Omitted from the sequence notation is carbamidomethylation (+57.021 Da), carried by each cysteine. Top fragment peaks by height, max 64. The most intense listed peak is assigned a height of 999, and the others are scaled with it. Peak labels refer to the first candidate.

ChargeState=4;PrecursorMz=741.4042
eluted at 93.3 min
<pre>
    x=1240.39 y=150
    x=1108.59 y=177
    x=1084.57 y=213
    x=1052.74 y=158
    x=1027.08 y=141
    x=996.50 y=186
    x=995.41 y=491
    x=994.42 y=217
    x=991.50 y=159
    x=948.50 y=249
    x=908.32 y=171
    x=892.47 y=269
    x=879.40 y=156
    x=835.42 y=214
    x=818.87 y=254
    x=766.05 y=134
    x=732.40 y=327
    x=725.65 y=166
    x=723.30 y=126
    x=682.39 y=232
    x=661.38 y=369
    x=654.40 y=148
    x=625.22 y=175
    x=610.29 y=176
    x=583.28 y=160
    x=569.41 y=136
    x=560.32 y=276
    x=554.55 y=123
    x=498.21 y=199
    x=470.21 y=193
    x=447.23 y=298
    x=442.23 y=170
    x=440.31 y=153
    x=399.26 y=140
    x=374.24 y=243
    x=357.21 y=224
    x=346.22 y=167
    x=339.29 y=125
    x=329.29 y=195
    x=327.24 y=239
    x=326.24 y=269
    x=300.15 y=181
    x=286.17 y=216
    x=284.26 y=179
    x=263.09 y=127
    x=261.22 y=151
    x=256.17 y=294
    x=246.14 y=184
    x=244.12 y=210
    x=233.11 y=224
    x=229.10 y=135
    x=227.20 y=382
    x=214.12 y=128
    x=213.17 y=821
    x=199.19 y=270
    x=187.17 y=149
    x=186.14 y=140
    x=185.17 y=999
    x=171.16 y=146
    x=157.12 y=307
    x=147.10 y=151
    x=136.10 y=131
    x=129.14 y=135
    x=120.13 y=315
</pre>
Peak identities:
- y1 +K, 147.10
- y4 +GAA, 346.22
- y5 +T, 447.23
- y6 +L, 560.32
- y7 +T, 661.38
- y8 +A, 732.40
- y9 +M[Oxidation], 879.40
- y9++, 440.31
- y10 +D, 994.42
- y18++, 948.50
- y19++ +S, 991.50
- y20++ +A, 1027.08
- y21++ +D, 1084.57
- b2 +LV, 213.17
- b3 +L, 326.24
- b6 +ADG, 569.41
- b7 +L, 682.39
- b9-H2O, 892.47
- a2, 185.17
- a7, 654.40
Best match: LVLADGLIDASAQHPQLIIDM[Oxidation]ATLTGAAK
Match confidence: confident
Modified residues: oxidation on M21
Formula: C130H220N34O42S
Precursor mass error: +1.1 ppm
Matched intensity: 40%
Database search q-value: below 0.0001
Residues the ladder does not order: L1-V2, A4-G6, A12-I19, G26-A28

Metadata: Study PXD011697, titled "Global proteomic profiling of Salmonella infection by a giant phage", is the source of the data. Species: Salmonella phage SPN3US. Cells pelleted, boiled in SDS buffer, separated on 12% SDS-PAGE, each lane cut into six slices, reduced (TCEP), alkylated (iodoacetamide), trypsin digested in gel; HPLC-ESI-MS/MS on Orbitrap Fusion Lumos. Experimental condition: material: cells; medium: M9CA medium with glucose. Enzyme: trypsin. Note that the instrument was Orbitrap Fusion Lumos. Fragment m/z values are accurate only to about 0.5.